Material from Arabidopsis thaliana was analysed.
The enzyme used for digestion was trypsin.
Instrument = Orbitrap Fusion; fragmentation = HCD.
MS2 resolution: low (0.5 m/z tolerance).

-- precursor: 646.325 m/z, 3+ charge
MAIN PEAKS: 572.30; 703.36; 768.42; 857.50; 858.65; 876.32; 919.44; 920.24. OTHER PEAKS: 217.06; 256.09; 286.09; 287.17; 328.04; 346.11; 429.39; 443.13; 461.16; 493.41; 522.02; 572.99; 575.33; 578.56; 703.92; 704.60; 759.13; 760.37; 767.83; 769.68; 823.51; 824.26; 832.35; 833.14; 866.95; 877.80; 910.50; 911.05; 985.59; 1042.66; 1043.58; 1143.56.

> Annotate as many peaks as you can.
y5 575.33
y7 760.37
y8 857.50
y8^2 429.39
y9 985.59
y9^2 493.41
y10 1042.66
y10^2 522.02
y11 1143.56
y11^2 572.30
y14^2 767.83
y15^2 832.35
y16^2 876.32
y17^2 919.44
y15-18^2 823.51
y16-18^2 866.95
y17-18^2 910.50
b3-18 256.09
y6 or y13^2 703.36
y8 iso1 858.65
y10 iso1 1043.58

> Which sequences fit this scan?
VSSEEDFTGKPGQSTVLR 0.99

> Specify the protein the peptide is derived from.
Leucine aminopeptidase 1 (LAP1, P30184), residues 71 to 88; the same sequence is also encoded elsewhere (other genes: 1).